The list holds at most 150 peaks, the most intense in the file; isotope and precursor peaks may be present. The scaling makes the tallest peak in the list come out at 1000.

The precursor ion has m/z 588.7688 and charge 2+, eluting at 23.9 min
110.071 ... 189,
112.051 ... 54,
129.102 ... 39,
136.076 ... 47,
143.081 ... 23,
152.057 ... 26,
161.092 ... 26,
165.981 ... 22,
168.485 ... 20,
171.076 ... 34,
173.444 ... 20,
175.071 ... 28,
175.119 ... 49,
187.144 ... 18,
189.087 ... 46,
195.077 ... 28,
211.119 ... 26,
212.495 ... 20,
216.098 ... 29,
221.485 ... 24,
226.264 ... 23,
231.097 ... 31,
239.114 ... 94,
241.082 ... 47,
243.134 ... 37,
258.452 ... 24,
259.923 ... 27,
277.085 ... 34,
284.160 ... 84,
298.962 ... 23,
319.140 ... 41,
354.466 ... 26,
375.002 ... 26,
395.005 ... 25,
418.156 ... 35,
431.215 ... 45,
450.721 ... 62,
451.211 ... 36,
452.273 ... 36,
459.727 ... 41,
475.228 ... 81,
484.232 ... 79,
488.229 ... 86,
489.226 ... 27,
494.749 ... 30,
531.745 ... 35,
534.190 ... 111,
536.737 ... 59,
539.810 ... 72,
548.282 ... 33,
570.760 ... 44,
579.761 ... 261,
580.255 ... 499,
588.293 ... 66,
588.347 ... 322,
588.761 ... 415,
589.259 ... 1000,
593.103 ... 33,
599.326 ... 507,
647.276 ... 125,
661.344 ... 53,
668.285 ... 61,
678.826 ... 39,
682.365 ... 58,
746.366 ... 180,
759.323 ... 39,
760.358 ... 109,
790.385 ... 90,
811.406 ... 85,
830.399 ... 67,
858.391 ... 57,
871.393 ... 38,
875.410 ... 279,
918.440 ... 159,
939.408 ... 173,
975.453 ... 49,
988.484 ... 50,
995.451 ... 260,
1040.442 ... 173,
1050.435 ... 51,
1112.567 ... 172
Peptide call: EEQESRVHY, probability 0.99
Mods: none
Formula: C49H73N15O19
Calculated mass: 1175.5207 Da
Precursor mass error: +2.0 ppm
Share of listed intensity explained: 26%
Backbone bonds with an ion: 6 of 8
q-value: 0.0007
Neutral mass: 1175.523 Da
Order not fixed by the main ion series: S5-R6
Assignments: prec-NH3^2+ = 580.255, prec-H2O^2+ = 579.761, b8 = 995.451, imm(H) = 110.071, y7 = 918.440, y6 = 790.385, a7 = 830.399, y7-H2O^2+ = 450.721, b7 = 858.391, y5 = 661.344, b2-H2O = 241.082, imm(Y) = 136.076, y7^2+ = 459.727, y2 = 319.140, b6 = 759.323, y7-NH3^2+ = 451.211, a2 = 231.097

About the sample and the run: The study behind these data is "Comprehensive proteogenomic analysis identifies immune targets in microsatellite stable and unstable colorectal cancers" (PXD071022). The biological source of the sample is Homo sapiens. Enzyme: none (no digestion step). Measured on Orbitrap Ascend.